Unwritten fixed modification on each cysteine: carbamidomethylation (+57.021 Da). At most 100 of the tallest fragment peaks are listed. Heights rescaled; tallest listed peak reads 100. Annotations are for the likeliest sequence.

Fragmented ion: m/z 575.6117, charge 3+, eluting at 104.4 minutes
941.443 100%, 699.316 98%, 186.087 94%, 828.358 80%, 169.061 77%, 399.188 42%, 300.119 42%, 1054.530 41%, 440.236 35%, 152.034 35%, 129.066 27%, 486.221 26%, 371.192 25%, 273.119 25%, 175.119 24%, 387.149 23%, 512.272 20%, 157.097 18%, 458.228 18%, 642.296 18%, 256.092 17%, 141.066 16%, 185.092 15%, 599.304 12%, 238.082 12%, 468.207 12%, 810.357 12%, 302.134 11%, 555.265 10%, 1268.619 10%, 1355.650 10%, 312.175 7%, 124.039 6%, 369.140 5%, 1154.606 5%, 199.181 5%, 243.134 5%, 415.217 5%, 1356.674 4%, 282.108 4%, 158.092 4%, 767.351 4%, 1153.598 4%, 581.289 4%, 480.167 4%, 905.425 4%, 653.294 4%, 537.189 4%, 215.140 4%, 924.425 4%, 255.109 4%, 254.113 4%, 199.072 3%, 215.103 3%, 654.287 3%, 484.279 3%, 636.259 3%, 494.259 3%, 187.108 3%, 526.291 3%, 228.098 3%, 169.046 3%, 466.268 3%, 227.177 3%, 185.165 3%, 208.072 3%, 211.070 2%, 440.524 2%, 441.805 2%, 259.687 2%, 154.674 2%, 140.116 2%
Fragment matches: y1 at 175.12, y2 at 312.18, y3 at 440.24, y4 at 555.27, y5 at 642.30, y6 at 699.32, y7 at 828.36, y8 at 941.44, y9 at 1054.53, y10 at 1153.60, y11 at 1268.62, y12 at 1355.65, b2 at 186.09, b3 at 273.12, b2-NH3 at 169.06, b3-H2O at 255.11, b3-NH3 at 256.09, b7-H2O at 653.29, b8-NH3 at 767.35, a2 at 158.09, int. SP-CO at 157.10, int. SP at 185.09, int. DV-CO at 187.11, int. IL-CO at 199.18, int. DV at 215.10, int. LE-CO at 215.14, int. IL at 227.18, int. LE at 243.13, int. PSD-H2O at 282.11, int. PSD at 300.12, int. SDV at 302.13, int. SPSD at 387.15, int. PSDV at 399.19, int. SDVI at 415.22, int. PSDVI at 512.27, y10 13C at 1154.61
Putative peptide: GQSPSDVILEGSDQHR [confident, 99%]
Chemical formula: C70H113N23O28
Theoretical neutral mass: 1723.8125 Da
Precursor mass error: +0.4 ppm
Explained intensity: 76%
Cleavages seen: 14 of 15
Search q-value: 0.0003
Protein match: Isoleucine--tRNA ligase (ileS, P56456)
Measured neutral mass: 1723.813 Da

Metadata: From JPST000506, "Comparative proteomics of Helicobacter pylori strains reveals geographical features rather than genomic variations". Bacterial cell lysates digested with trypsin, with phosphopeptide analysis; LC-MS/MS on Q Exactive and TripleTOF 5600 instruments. Sample conditions: organism: Helicobacter pylori. The protein sample was treated with trypsin for digestion.